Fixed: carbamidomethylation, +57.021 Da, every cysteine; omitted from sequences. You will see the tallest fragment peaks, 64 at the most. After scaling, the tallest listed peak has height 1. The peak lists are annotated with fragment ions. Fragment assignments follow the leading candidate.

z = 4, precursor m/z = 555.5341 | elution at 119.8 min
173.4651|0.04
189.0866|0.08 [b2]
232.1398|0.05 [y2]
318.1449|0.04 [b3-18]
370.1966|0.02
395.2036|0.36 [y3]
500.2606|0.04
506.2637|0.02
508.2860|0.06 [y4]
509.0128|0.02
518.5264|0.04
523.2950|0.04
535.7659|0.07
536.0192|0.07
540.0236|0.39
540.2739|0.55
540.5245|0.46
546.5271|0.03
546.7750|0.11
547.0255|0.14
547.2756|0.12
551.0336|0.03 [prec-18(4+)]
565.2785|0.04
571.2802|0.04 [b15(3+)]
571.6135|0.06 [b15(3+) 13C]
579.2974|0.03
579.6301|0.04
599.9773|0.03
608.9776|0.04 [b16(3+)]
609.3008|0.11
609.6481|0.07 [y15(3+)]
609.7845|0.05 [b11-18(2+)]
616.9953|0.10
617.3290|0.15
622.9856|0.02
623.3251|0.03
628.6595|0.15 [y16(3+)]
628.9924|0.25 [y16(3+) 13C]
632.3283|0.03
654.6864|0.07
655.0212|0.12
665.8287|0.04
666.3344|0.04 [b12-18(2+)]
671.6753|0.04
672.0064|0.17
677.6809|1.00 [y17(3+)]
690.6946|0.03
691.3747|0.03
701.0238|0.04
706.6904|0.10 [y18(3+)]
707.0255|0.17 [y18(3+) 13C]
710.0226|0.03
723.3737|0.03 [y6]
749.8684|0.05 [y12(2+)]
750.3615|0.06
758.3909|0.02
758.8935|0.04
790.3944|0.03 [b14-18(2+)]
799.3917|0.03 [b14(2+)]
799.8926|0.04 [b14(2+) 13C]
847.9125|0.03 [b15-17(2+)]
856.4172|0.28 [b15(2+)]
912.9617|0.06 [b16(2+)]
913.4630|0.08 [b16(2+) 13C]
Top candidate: TSFGSLKDEDRIFTNLYGR
Chance of being right: 0.99
Mods: none
Theoretical neutral mass: 2218.1018 Da
Share of listed intensity explained: 48%
Cleavages seen: 10 of 18
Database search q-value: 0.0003
Source protein: NADH dehydrogenase [ubiquinone] flavoprotein 1, mitochondrial (Ndufv1, Q91YT0)
Protein positions: 30-48
Neutral mass: 2218.107 Da
Order not fixed by the main ion series: S5-K7, D8-F13, G18-R19

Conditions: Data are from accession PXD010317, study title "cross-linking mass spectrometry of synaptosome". The biological material was derived from Mus musculus. Conditions of this sample: run type: fraction series; strain: C57BL/6; material: hippocampus; extract: synaptosome fraction; treatment: DSSO cross-linking; fraction: SCX fraction 19. Proteolysis: trypsin. The peptide ions were fragmented by CID; the mass spectrometer was LTQ Orbitrap Elite.